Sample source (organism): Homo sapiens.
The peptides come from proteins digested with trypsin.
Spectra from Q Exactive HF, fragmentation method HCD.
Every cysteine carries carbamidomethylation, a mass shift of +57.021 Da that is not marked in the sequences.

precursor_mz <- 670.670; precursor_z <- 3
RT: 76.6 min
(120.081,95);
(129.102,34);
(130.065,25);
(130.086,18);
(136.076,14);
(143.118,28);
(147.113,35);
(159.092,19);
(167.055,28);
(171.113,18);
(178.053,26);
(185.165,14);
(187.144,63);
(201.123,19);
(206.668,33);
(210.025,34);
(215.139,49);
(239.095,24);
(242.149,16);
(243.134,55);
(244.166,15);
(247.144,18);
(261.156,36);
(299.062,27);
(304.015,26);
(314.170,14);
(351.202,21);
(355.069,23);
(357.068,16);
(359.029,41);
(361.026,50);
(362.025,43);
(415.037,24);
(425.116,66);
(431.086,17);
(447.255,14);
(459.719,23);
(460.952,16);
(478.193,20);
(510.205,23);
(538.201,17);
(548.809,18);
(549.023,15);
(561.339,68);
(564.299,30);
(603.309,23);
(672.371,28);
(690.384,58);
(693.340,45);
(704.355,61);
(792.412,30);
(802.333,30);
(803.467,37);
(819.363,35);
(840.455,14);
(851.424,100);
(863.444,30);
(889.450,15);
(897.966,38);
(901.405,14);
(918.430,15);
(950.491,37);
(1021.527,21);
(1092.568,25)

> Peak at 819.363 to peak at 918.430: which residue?
The spacing of 99.067 matches valine (V), whose residue mass is 99.068.

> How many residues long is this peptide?
19 amino acid residues.

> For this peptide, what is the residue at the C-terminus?
That is lysine (K).

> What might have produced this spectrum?
ANNSDFGLVAAVFTNDINK (prob. 99%)

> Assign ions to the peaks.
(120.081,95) [immonium F];
(129.102,34) [y(1)-H2O];
(130.065,25) [?];
(130.086,18) [y(1)-NH3];
(136.076,14) [?];
(143.118,28) [?];
(147.113,35) [y(1)];
(159.092,19) [?];
(167.055,28) [?];
(171.113,18) [?];
(178.053,26) [?];
(185.165,14) [?];
(187.144,63) [?];
(201.123,19) [?];
(206.668,33) [?];
(210.025,34) [?];
(215.139,49) [?];
(239.095,24) [?];
(242.149,16) [VAA internal];
(243.134,55) [?];
(244.166,15) [?];
(247.144,18) [?];
(261.156,36) [y(2)];
(299.062,27) [?];
(304.015,26) [?];
(314.170,14) [?];
(351.202,21) [?];
(355.069,23) [?];
(357.068,16) [?];
(359.029,41) [?];
(361.026,50) [?];
(362.025,43) [?];
(415.037,24) [?];
(425.116,66) [?];
(431.086,17) [?];
(447.255,14) [?];
(459.719,23) [?];
(460.952,16) [?];
(478.193,20) [FTND internal];
(510.205,23) [?];
(538.201,17) [?];
(548.809,18) [?];
(549.023,15) [?];
(561.339,68) [?];
(564.299,30) [?];
(603.309,23) [y(5)];
(672.371,28) [y(13)-H2O++];
(690.384,58) [?];
(693.340,45) [?];
(704.355,61) [y(6)];
(792.412,30) [?];
(802.333,30) [b(8)-NH3];
(803.467,37) [?];
(819.363,35) [b(8)];
(840.455,14) [?];
(851.424,100) [y(7)];
(863.444,30) [?];
(889.450,15) [?];
(897.966,38) [?];
(901.405,14) [b(9)-NH3];
(918.430,15) [b(9)];
(950.491,37) [y(8)];
(1021.527,21) [y(9)];
(1092.568,25) [y(10)]

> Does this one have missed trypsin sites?
No site was missed.

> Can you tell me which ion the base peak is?
It is y(7) at m/z 851.424: the last 7 residues (FTNDINK), charge 1+.

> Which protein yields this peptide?
Retinal dehydrogenase 2 (ALDH1A2, O94788), residues 438 to 456.